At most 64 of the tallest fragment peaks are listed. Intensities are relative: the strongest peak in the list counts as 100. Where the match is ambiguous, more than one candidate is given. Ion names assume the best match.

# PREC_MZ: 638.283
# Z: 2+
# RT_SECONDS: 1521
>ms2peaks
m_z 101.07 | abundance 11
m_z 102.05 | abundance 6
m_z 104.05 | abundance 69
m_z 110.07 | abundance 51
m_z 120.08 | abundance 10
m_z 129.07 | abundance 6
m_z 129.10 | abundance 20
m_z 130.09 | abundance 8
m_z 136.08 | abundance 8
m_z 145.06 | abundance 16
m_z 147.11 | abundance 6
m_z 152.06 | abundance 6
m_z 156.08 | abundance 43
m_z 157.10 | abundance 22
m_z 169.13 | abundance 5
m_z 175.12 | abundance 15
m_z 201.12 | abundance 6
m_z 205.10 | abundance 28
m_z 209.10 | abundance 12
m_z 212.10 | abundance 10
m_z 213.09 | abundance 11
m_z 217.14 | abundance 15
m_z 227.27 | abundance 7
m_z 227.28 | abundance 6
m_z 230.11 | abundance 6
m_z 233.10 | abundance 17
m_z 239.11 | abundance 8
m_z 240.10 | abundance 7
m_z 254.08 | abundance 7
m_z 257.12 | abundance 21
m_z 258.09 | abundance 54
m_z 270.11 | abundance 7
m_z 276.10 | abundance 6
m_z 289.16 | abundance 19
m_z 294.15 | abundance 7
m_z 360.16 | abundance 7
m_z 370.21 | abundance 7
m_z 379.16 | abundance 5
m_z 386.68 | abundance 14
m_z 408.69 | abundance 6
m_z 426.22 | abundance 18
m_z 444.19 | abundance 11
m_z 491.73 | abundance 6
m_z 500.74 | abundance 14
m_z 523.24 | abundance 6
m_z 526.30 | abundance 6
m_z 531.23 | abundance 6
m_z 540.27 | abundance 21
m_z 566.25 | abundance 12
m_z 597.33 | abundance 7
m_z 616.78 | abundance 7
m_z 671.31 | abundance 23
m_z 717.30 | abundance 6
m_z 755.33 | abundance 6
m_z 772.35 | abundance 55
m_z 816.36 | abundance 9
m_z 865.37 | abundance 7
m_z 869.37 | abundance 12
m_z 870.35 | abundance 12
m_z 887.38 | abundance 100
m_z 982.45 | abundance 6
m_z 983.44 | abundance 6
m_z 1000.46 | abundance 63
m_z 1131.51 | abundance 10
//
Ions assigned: 887.38 [y8] | 104.05 [imm. M] | 1000.46 [y9] | 772.35 [y7] | 258.09 [b2-H2O] | 110.07 [imm. H] | 205.10 [int(TM-CO)] | 671.31 [y6] | 540.27 [y5] | 289.16 [y3] | 426.22 [y4] | 233.10 [int(TM)] | 145.06 [b1] | 175.12 [y1] | 386.68 [y7 2+] | 500.74 [y9 2+] | 566.25 [y10 2+] | 870.35 [y8-NH3] | 869.37 [y8-H2O] | 444.19 [y8 2+] | 1131.51 [y10] | 360.16 [int(MLD)] | 982.45 [y9-H2O] | 523.24 [y5-NH3] | 491.73 [y9-H2O 2+] | 276.10 [b2] | 983.44 [y9-NH3] | 755.33 [y7-NH3]
Match: [Carbamyl]-TMLDTMNHGGR, probable
Calculated monoisotopic mass: 1274.5496 Da
Explained intensity: 66%
Cleavages seen: 9 of 10
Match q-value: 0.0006
Observed mass: 1274.551 Da

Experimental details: Proteins were cut into peptides with trypsin. The method of fragmentation was HCD.